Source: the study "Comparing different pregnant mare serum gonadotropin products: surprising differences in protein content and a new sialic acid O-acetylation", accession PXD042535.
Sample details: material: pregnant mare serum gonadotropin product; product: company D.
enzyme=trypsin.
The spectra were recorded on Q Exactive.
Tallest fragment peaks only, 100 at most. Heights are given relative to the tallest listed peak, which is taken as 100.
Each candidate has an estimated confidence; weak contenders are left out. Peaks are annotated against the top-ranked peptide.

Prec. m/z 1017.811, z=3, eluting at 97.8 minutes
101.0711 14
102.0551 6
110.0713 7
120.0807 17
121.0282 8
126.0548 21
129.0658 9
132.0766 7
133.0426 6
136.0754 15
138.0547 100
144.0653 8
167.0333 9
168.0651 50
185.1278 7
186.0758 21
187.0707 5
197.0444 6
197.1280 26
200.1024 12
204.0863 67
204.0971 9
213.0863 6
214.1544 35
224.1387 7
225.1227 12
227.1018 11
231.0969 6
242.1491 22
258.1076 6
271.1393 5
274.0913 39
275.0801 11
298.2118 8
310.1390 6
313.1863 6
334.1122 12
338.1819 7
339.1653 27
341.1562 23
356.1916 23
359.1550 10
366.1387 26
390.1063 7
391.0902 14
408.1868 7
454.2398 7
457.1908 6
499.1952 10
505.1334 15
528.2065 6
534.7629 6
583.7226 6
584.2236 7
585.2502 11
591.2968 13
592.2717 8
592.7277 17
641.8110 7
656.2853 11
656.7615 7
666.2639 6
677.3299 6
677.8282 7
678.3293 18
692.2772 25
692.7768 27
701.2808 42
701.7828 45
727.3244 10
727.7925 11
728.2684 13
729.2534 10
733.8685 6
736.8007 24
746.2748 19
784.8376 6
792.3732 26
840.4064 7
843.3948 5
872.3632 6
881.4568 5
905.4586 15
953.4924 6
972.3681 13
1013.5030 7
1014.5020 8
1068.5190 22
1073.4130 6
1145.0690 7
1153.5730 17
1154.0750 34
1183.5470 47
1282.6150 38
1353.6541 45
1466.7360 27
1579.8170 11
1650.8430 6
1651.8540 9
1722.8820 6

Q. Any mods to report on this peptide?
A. Reportable modification: yes; carbamidomethylation on C4.

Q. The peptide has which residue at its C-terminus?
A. Glycine [G].

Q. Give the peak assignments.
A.
204.0971  y2 +QG
341.1562  y3 +H
454.2398  y4 +I
591.2968  y5 +H
678.3293  y6 +S
792.3732  y7 +N
905.4586  y8 +I
1068.5190  y9 +Y
534.7629  y9^2+
1183.5470  y10 +D
592.2717  y10^2+
1282.6150  y11 +V
641.8110  y11^2+
1353.6541  y12 +A
677.3299  y12^2+
1466.7360  y13 +L
733.8685  y13^2+
1579.8170  y14 +L
1650.8430  y15 +A
1153.5730  y21^2+
242.1491  b2 +QL
356.1916  b3 +N
746.2748  b6 +C[Carbamidomethyl]DD
972.3681  b8 +PE
1073.4130  b9 +T
187.0707  y2-17
224.1387  b2-18
225.1227  b2-17
338.1819  b3-18
339.1653  b3-17
499.1952  b4-17
728.2684  b6-18
729.2534  b6-17
101.0711  a1
214.1544  a2
271.1393  int. QAA
298.2118  int. ALL
359.1550  int. TEQ
390.1063  int. NC[Carbamidomethyl]D
391.0902  int. C[Carbamidomethyl]DD
457.1908  int. PETE
505.1334  int. NC[Carbamidomethyl]DD
585.2502  int. PETEQ
656.2853  int. PETEQA
102.0551  immonium E
110.0713  immonium H
133.0426  immonium C(cam)
136.0754  immonium Y
677.8282  y12^2+ 13C
1154.0750  y21^2+ 13C
1651.8540  y15 13C

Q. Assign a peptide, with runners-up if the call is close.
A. QLNC[Carbamidomethyl]DDPETEQAALLAVDYINSHIHQG
ID confidence: 99%

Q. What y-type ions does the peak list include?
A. y2, y3, y4, y5, y6, y7, y8, y9, y10, y11, y12, y13, y14, y15 and y21.

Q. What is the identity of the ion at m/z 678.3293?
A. The signal at m/z 678.3293 corresponds to y6, namely the last 6 residues (SHIHQG), charge 1+.